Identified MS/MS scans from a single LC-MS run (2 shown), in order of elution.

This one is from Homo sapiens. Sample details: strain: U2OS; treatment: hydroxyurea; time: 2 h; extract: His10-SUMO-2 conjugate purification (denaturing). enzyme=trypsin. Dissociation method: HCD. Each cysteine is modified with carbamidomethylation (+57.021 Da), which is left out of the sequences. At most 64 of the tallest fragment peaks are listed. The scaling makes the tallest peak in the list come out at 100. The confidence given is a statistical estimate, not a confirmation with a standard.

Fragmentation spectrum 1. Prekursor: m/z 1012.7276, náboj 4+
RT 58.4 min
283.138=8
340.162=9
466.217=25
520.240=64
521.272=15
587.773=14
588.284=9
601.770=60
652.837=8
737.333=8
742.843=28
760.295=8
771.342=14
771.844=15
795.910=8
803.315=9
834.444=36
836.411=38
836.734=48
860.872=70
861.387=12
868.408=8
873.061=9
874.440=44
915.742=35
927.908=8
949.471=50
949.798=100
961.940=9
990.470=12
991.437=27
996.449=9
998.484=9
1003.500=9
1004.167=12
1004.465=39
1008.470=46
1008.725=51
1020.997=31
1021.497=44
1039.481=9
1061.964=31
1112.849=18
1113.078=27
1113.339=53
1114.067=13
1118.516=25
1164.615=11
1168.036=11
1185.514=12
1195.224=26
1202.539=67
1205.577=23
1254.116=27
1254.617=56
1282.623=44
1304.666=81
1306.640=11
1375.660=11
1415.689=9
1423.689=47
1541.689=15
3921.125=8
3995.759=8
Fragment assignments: 340.162 = int QPN, 466.217 = b_3, 520.240 = b_8^2, 521.272 = y_4, 601.770 = b_9^2, 652.837 = y_11^2, 742.843 = b_12^2, 771.342 = b_13^2, 771.844 = b_13^2 iso1, 836.411 = y_23^3, 868.408 = b_15^2, 874.440 = y_7, 949.471 = y_27^3, 949.798 = y_27^3 iso1, 1004.465 = b_18^2, 1008.470 = prec-17^4, 1008.725 = prec-17^4 iso1, 1020.997 = y_18^2, 1021.497 = y_18^2 iso1, 1039.481 = b_8, 1185.514 = b_9-17, 1202.539 = b_9, 1205.577 = y_22^2, 1254.116 = y_23^2, 1254.617 = y_23^2 iso1, 1282.623 = y_24^2, 1304.666 = y_11, 1415.689 = y_12-17, 1423.689 = y_27^2, 1541.689 = b_13
Assignment: [Carbamyl]-RHEPYGQQYPGQGPPSGQPPYGGHQPGLYPQQPNYK
Confidence in the match: fairly confident
Not ruled out: none
Modified residues: carbamylation on the N-terminus
Bonds covered: 11 of 35

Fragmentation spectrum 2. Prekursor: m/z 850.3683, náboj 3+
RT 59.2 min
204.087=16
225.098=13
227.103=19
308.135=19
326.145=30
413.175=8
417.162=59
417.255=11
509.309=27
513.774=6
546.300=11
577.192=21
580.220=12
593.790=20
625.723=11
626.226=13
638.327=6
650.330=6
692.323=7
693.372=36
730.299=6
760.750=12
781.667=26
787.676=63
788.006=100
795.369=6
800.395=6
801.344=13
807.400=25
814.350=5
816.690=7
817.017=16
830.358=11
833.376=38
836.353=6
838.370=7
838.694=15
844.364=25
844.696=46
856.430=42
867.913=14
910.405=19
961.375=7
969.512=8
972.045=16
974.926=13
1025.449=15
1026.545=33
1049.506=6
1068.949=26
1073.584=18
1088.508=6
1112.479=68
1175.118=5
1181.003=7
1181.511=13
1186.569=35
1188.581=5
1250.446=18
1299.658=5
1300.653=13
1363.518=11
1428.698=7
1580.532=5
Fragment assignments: 225.098 = int SH, 308.135 = b_3-18, 326.145 = b_3, 413.175 = b_4, 417.255 = y_3, 513.774 = y_8^2, 546.300 = y_4, 593.790 = y_9^2, 625.723 = b_11^2, 626.226 = b_11^2 iso1, 650.330 = y_10^2, 693.372 = y_5, 730.299 = b_7, 787.676 = y_19^3, 788.006 = y_19^3 iso1, 801.344 = b_8, 816.690 = y_20^3, 817.017 = y_20^3 iso1, 844.364 = prec-18^3, 844.696 = prec-17^3, 856.430 = y_6, 910.405 = y_14^2, 961.375 = b_9, 969.512 = y_7, 974.926 = y_15^2, 1025.449 = y_16^2, 1026.545 = y_8, 1068.949 = y_17^2, 1112.479 = y_18^2, 1181.003 = y_19^2, 1181.511 = y_19^2 iso1, 1186.569 = y_9, 1250.446 = b_11, 1299.658 = y_10, 1363.518 = b_12, 1428.698 = y_11
Assignment: TSHSSTEACCELCGLYFENRK
Confidence in the match: confident
Not ruled out: none
Modified residues: only the fixed ones
Bonds covered: 18 of 20